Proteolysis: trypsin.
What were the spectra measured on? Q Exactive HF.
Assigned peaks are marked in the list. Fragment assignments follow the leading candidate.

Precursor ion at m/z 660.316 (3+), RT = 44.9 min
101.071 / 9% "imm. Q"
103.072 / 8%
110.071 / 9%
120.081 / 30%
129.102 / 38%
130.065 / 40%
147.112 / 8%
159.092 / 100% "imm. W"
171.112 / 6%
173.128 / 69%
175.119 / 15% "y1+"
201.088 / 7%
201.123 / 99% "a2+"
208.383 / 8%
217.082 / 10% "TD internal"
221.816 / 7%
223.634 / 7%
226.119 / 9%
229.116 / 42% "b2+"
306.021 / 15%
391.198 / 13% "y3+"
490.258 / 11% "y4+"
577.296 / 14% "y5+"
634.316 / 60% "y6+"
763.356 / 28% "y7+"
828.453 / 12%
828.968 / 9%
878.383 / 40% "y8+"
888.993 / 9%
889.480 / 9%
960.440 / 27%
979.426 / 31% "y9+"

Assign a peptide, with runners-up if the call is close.
DLIDKQTWTDEGSVSER
Estimated confidence: 0.99
Other candidates: none

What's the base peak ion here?
The peak at m/z 159.092 belongs to imm. W, i.e. the immonium ion of tryptophan.

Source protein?
Endoplasmic reticulum aminopeptidase 1 (ERAP1, Q9NZ08), residues 709 to 725.